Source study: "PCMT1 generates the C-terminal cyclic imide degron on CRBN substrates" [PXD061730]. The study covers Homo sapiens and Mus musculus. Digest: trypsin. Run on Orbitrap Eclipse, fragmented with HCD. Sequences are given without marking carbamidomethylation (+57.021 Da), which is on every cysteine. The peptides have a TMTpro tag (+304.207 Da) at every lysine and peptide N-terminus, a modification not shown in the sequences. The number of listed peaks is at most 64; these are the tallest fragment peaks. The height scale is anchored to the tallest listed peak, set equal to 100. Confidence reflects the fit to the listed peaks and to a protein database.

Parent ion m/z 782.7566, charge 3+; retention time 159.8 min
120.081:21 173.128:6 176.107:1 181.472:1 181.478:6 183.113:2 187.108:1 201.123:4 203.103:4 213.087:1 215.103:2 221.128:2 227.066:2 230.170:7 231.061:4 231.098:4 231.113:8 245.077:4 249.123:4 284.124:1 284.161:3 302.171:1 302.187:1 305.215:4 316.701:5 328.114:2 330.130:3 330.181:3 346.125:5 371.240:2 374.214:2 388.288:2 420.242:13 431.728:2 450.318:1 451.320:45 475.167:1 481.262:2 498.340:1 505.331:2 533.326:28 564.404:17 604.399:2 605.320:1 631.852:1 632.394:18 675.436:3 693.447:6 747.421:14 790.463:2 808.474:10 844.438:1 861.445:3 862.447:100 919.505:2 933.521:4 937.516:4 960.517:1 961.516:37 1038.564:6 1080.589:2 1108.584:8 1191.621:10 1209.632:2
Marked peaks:
| m/z | ion |
|---|---|
| 120.081 | Imm-F |
| 173.128 | int(TV-CO) |
| 183.113 | int(TV-H2O) |
| 187.108 | int(VD-CO) |
| 201.123 | int(TV) |
| 203.103 | int(TE-CO) |
| 213.087 | int(TE-H2O) |
| 215.103 | int(VD) |
| 221.128 | int(FT-CO) |
| 227.066 | int(ED-H2O) |
| 231.061 | int(DD) |
| 231.098 | int(TE) |
| 231.113 | int(FT-H2O) |
| 245.077 | int(ED) |
| 249.123 | int(FT) |
| 284.161 | int(TVT-H2O) |
| 302.171 | int(TVT) |
| 305.215 | whole tag |
| 328.114 | int(TED-H2O) |
| 330.130 | int(VDD) |
| 346.125 | int(TED) |
| 420.242 | b1 |
| 451.320 | y1 |
| 475.167 | int(TEDE) |
| 505.331 | a2 |
| 533.326 | b2 |
| 564.404 | y2 |
| 604.399 | a3 |
| 605.320 | y13³⁺ |
| 632.394 | b3 |
| 675.436 | y3-H2O |
| 693.447 | y3 |
| 747.421 | b4 |
| 790.463 | y4-H2O |
| 808.474 | y4 |
| 844.438 | b5-H2O |
| 862.447 | b5 |
| 919.505 | y5-H2O |
| 933.521 | a6 |
| 937.516 | y5 |
| 961.516 | b6 |
| 1038.564 | y6 |
| 1080.589 | a7 |
| 1108.584 | b7 |
| 1191.621 | b8-H2O |
| 1209.632 | b8 |
Putative peptide: DLVDDVFTVTEDEIK
Assignment confidence: 99%
Runners-up: nothing close
PTMs: only the fixed ones
Chemical formula: C92[13C]14H170N18[15N]4O36
Calculated mass: 2345.2499 Da
Error: -0.8 ppm
Bond coverage: 14 of 14
Source protein: Serine racemase (Srr, Q9QZX7)
Taxon: Mus musculus
Neutral mass: 2345.248 Da
Stretches of unproven order: none